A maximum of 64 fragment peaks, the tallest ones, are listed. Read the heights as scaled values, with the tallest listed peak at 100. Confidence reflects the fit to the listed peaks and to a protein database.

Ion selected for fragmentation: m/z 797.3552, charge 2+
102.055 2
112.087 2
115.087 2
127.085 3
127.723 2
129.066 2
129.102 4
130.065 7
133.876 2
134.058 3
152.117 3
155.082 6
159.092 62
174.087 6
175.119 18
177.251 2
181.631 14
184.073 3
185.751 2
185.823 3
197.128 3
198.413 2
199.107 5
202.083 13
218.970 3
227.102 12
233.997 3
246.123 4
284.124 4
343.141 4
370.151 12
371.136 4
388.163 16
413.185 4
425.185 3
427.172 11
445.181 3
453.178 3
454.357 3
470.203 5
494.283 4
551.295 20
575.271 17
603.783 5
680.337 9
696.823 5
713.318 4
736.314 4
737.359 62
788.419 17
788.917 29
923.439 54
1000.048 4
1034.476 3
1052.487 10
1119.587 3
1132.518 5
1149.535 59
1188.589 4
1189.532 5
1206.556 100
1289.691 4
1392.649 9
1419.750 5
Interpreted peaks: y11 = 1206.556 | imm(W) = 159.092 | y7 = 737.359 | y10 = 1149.535 | y8 = 923.439 | y5 = 551.295 | y1 = 175.119 | y10^2 = 575.271 | b3 = 388.163 | b2 = 202.083 | int. PE = 227.102 | b3-H2O = 370.151 | b4-H2O = 427.172 | y9 = 1052.487 | y6 = 680.337 | y12 = 1392.649 | a2 = 174.087 | int. GP = 155.082 | int. PE-CO = 199.107 | y12^2 = 696.823 | y11-NH3 = 1189.532 | y10-NH3 = 1132.518 | y11^2 = 603.783 | int. WGPE = 470.203 | int. GPE = 284.124 | b3-NH3 = 371.136 | int. PEW = 413.185 | y9-H2O = 1034.476 | b4 = 445.181 | b2-H2O = 184.073 | imm(E) = 102.055 | imm(R-NH3) = 112.087
Matches:
1. NSWGPEWGEGGYVR (0.99)
Mods: none | Elemental formula: C72H96N20O22 | Theoretical neutral mass: 1592.7008 Da | Error: -3.1 ppm | Precursor neutral mass: 1592.696 Da

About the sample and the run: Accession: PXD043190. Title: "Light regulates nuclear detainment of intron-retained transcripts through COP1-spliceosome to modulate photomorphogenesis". Sampled organism(s): Arabidopsis thaliana. Experimental condition: genotype: DCS3 overexpression (HA tag); treatment: immunoprecipitation bait DCS3 (HA tag). The digest was prepared with trypsin. Fragmentation was carried out by HCD, with Orbitrap Fusion as the instrument.